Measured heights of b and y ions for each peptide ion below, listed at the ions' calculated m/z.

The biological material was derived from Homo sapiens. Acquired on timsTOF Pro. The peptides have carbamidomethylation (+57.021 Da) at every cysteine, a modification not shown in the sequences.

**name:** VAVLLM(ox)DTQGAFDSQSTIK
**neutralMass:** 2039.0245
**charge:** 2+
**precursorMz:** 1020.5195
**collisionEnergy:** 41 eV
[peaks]
270.181 | 62 b3
383.265 | 24 b4
448.277 | 51 y4
496.349 | 30 b5
576.335 | 100 y5
643.385 | 45 b6
663.367 | 29 y6
758.412 | 13 b7
778.394 | 45 y7
859.459 | 15 b8
925.463 | 13 y8
987.518 | 26 b9
996.500 | 40 y9
1044.539 | 27 b10
1053.521 | 6 y10
1181.580 | 48 y11

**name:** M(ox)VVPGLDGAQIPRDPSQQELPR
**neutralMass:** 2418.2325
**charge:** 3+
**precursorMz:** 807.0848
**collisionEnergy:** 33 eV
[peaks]
247.111 | 25 b2
346.180 | 53 b3
385.256 | 4 y3
443.232 | 10 b4
500.254 | 3 b5
613.318 | 7 y10++
613.338 | 16 b6
661.844 | 8 y11++
718.386 | 10 y12++
781.903 | 4 b15++
782.416 | 12 y13++
817.934 | 8 y14++
846.445 | 6 y15++
856.423 | 7 b9
857.448 | 3 y7
903.958 | 17 y16++
954.500 | 6 y8
960.500 | 10 y17++
984.482 | 6 b10
989.011 | 9 y18++
1037.537 | 100 y19++
1087.072 | 6 y20++
1097.566 | 1 b11
1136.606 | 9 y21++

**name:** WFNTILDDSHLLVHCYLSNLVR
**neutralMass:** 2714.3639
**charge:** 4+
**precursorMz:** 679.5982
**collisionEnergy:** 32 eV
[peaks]
588.346 | 84 y5
630.830 | 88 y10++
671.825 | 53 b11++
687.372 | 16 y11++
701.430 | 49 y6
864.494 | 91 y7
913.473 | 26 y15++
970.986 | 66 y16++
1024.524 | 64 y8
1027.528 | 100 y17++
1084.070 | 47 y18++
1161.583 | 34 y9

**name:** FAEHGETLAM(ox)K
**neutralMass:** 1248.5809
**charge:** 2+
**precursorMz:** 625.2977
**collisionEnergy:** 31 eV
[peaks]
294.148 | 36 y2
365.185 | 33 y3
478.269 | 55 y4
485.214 | 34 b4
542.236 | 55 b5
671.278 | 22 b6
765.381 | 32 y7
772.326 | 30 b7
885.410 | 33 b8
902.440 | 38 y8
956.447 | 100 b9
1031.483 | 4 y9
1102.520 | 4 y10
1103.483 | 12 b10

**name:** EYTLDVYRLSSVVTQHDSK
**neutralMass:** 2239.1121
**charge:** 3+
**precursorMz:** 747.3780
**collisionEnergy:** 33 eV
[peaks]
234.145 | 32 y2
307.648 | 45 y5++
358.172 | 32 y6++
394.161 | 100 b3
407.706 | 45 y7++
486.231 | 24 y4
500.757 | 25 y9++
507.245 | 52 b4
520.756 | 42 b8++
614.289 | 21 y5
622.272 | 30 b5
664.330 | 28 b11++
678.865 | 28 y12++
715.337 | 23 y6
760.397 | 34 y13++
809.931 | 34 y14++
813.922 | 45 b14++
814.405 | 24 y7
867.444 | 41 y15++
913.474 | 20 y8
923.987 | 23 y16++
946.481 | 26 b16++
974.510 | 24 y17++
1000.506 | 28 y9
1003.995 | 44 b17++
1087.538 | 14 y10

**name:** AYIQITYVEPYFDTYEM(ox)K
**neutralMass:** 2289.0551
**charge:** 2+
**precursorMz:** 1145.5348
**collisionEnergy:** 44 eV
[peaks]
423.191 | 100 y3
476.250 | 70 b4
589.334 | 90 b5
687.302 | 68 y5
690.382 | 42 b6
802.329 | 33 y6
853.445 | 53 b7
952.514 | 66 b8
1081.556 | 30 b9
1112.460 | 51 y8
1209.513 | 49 y9
1338.556 | 52 y10

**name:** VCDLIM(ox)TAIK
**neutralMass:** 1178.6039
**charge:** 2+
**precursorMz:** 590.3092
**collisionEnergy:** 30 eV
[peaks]
375.133 | 52 b3
579.317 | 41 y5
692.401 | 60 y6
805.485 | 100 y7
920.422 | 46 b8
920.512 | 37 y8
1080.543 | 38 y9

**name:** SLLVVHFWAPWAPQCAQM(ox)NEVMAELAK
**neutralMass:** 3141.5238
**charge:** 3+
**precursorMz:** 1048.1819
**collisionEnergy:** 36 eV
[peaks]
218.150 | 59 y2
331.234 | 48 y3
460.277 | 57 y4
531.314 | 40 y5
662.354 | 32 y6
668.864 | 65 b11++
704.382 | 90 b12++
755.839 | 96 y13++
868.394 | 100 y15++
890.465 | 41 y8
996.952 | 53 y17++
1045.479 | 35 y18++
1053.588 | 40 b9
1241.096 | 48 b21++
1316.101 | 21 y22++
1407.757 | 16 b12
1510.670 | 33 y13

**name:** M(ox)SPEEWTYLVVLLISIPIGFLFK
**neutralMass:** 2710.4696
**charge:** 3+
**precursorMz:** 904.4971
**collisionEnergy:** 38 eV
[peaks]
411.250 | 100 y7++
554.334 | 66 y4
821.492 | 98 y7
934.576 | 42 y8
1021.608 | 78 y9
1040.403 | 37 b8
1134.692 | 23 y10
1247.776 | 42 y11
1252.555 | 34 b10